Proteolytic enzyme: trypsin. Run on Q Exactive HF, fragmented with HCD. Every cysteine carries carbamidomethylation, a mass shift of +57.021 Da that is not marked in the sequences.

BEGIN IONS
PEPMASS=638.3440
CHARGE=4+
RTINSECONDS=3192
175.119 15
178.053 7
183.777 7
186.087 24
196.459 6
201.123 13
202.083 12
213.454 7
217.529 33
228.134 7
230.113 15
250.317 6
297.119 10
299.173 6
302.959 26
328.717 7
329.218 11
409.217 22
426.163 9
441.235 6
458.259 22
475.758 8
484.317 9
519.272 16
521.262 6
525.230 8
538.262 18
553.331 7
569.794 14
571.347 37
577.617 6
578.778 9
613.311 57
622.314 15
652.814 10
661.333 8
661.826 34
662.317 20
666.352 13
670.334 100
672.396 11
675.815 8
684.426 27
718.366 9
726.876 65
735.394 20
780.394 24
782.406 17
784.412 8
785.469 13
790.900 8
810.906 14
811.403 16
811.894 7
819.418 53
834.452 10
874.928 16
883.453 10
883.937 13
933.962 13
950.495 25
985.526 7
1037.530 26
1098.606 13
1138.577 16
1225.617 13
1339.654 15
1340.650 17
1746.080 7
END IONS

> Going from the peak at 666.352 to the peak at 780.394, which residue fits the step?
Gap of 114.042 observed, consistent with residue mass 114.043 for asparagine (N).

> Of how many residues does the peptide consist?
23 residues.

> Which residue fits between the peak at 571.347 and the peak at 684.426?
Gap of 113.079 observed, consistent with residue mass 113.084 for leucine or isoleucine (L/I).

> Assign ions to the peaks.
175.12 → y1 +R
409.22 → y3 +SF
538.26 → y4 +E
666.35 → y5 +K
780.39 → y6 +N
950.50 → y8 +GL
475.76 → y8²⁺
1037.53 → y9 +S
519.27 → y9²⁺
1138.58 → y10 +T
569.79 → y10²⁺
1225.62 → y11 +S
613.31 → y11²⁺
1339.65 → y12 +N
670.33 → y12²⁺
726.88 → y13²⁺ +I
790.90 → y14²⁺ +Q
819.42 → y15²⁺ +G
883.45 → y16²⁺ +Q
933.96 → y17²⁺ +T
201.12 → b2 +IS
329.22 → b3 +K
458.26 → b4 +E
571.35 → b5 +I
684.43 → b6 +L
785.47 → b7 +T
1098.61 → b10 +QGQ
661.33 → y12-H2O²⁺
661.83 → y12-NH3²⁺
718.37 → y13-NH3²⁺
782.41 → y14-NH3²⁺
810.91 → y15-NH3²⁺
874.93 → y16-NH3²⁺
441.24 → b4-NH3
553.33 → b5-H2O
186.09 → int. QG
202.08 → int. NS
228.13 → int. IN
230.11 → int. TQ
299.17 → int. GQI
811.40 → y15-NH3²⁺+i
1340.65 → y12+i

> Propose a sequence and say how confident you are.
#1 ISKEILTQGQINSTSGLNKESFR: 0.99

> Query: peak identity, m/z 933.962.
It is y17²⁺ at m/z 933.962: the last 17 residues (TQGQINSTSGLNKESFR), charge 2+.

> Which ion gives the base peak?
At m/z 670.334 the ion is y12²⁺, which denotes the last 12 residues (NSTSGLNKESFR), charge 2+.

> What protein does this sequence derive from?
Lysine-specific demethylase 9 (RSBN1, Q5VWQ0), residues 288 to 310.